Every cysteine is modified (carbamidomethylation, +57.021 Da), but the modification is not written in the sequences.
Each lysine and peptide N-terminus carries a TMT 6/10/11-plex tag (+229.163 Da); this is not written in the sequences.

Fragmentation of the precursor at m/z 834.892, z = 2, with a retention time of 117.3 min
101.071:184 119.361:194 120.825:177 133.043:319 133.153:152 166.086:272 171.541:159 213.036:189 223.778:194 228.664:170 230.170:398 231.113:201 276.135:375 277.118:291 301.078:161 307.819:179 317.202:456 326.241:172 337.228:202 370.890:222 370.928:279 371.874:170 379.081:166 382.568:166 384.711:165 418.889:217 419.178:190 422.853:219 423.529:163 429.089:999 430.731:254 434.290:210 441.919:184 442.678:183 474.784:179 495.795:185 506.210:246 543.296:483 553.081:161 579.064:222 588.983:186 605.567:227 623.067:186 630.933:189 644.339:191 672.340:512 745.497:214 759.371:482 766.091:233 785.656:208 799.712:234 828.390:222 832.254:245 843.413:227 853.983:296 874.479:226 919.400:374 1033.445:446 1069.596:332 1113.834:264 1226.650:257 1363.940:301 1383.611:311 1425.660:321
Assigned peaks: 166.09 = y1 | 317.20 = b1 | 543.30 = b3 | 672.34 = b4 | 759.37 = b5 | 919.40 = b6 | 1033.45 = b7 | 276.14 = y2-H2O | 277.12 = y2-NH3 | 101.07 = imm Q | 133.04 = imm C(cam) | 230.17 = intact tag
ID: SPEESCNQLTQF (confident)
Calculated monoisotopic mass: 1667.7664 Da
Share of listed intensity explained: 28%
Bonds covered: 7 of 11
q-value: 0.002

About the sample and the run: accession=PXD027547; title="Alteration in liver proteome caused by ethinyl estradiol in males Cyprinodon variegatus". Species of origin: Cyprinodon variegatus. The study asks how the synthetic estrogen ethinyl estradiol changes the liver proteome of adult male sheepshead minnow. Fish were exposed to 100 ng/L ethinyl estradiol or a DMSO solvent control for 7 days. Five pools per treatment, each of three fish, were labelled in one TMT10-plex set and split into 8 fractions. Sample details: run type: fraction series; material: liver; sex: male; TMT mix: 5 ethinyl estradiol 100 ng/L pools and 5 solvent control (DMSO) pools; time: 7 days exposure. Digested with trypsin. Instrument: LTQ Orbitrap Elite.